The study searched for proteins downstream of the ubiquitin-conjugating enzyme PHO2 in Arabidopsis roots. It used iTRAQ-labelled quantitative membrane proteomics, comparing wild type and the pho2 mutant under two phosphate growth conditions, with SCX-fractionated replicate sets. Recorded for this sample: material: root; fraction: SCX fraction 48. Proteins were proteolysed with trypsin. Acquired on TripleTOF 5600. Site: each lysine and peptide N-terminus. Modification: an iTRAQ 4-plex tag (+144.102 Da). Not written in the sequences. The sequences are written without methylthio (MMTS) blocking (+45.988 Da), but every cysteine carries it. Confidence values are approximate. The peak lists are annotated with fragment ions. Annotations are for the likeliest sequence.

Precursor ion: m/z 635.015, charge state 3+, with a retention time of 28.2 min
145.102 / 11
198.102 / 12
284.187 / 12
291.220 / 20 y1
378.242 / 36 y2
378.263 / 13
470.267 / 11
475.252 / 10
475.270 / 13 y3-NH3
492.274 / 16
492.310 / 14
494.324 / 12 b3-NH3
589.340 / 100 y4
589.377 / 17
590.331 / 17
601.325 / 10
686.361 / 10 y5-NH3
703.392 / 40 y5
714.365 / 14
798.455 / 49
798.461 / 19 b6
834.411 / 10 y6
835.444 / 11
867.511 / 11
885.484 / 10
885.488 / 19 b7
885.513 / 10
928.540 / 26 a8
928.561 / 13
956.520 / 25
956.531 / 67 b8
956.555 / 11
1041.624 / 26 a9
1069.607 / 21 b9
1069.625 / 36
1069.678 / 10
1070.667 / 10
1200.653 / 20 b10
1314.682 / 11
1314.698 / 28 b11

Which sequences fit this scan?
RPITADSALMNPNSK
Est. probability: 99%
Not ruled out: nothing close